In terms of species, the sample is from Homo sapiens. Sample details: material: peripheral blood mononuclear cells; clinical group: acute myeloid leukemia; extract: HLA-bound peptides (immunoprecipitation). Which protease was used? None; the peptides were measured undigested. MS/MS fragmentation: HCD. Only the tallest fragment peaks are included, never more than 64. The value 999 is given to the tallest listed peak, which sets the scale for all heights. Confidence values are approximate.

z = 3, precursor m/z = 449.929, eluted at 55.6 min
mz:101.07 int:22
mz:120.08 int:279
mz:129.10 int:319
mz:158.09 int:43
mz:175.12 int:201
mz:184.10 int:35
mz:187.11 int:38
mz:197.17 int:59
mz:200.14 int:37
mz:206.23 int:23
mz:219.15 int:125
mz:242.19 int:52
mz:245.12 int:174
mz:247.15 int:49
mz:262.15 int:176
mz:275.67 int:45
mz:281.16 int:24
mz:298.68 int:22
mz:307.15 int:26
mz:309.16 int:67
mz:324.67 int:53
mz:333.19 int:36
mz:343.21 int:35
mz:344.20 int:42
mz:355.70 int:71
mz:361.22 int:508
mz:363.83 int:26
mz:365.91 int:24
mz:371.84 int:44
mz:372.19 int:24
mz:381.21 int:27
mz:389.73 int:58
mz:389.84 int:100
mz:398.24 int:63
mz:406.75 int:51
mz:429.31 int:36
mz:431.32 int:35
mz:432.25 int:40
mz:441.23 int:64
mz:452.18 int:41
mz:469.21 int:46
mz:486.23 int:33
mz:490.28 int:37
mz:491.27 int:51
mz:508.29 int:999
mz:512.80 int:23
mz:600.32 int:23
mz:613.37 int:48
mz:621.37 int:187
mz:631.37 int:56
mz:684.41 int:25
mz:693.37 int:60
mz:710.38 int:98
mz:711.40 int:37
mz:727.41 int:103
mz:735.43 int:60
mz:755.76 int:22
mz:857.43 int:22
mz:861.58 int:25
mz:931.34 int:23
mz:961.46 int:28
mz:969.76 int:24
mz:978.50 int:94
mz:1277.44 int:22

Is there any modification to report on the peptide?
Negative.

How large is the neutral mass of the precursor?
The calculation (m/z − 1.00728) × 3 returns 1346.765 Da.

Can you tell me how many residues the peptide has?
A total of 11 residues.

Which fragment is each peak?
175.12  y1 +R
262.15  y2 +S
361.22  y3 +V
508.29  y4 +F
621.37  y5 +I
735.43  y6 +N
978.50  y8 +DQ
242.19  b2 +KL
613.37  b5 +KDQ
727.41  b6 +N
158.09  y1-17
245.12  y2-17
343.21  y3-18
344.20  y3-17
490.28  y4-18
491.27  y4-17
961.46  y8-17
298.68  b5-17^2+
710.38  b6-17
355.70  b6-17^2+
187.11  int. VS
219.15  int. FV-28
247.15  int. FV
372.19  int. KDQ
486.23  int. KDQN
101.07  Q immonium
120.08  F immonium

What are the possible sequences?
KLKDQNIFVSR, probability 0.99

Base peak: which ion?
m/z 508.29, ion y4, the last 4 residues (FVSR), charge 1+.

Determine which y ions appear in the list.
y1, y2, y3, y4, y5, y6 and y8.